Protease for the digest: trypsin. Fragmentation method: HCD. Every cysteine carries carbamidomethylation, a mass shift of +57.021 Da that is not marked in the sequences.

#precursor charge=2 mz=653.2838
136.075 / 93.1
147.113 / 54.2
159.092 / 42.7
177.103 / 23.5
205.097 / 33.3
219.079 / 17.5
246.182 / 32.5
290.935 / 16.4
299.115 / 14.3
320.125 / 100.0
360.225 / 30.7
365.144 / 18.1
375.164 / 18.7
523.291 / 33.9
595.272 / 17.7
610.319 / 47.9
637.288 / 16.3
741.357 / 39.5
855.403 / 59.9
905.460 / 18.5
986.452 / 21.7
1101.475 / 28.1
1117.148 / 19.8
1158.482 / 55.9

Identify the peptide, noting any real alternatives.
FGDMNMSYNVK
Reliability: 99%

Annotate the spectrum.
imm Y 136.08
y1 147.11
a2 177.10
b2 205.10
internal MS 219.08
y2 246.18
b3 320.13
y3 360.23
internal SYN 365.14
y4 523.29
y5 610.32
y6 741.36
y7 855.40
y8 986.45
y9 1101.48
y10 1158.48

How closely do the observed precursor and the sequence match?
Error +0.1 ppm vs. calculated m/z 653.2837.

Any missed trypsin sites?
None.

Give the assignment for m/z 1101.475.
At m/z 1101.475: y9, corresponding to the last 9 residues (DMNMSYNVK), charge 1+.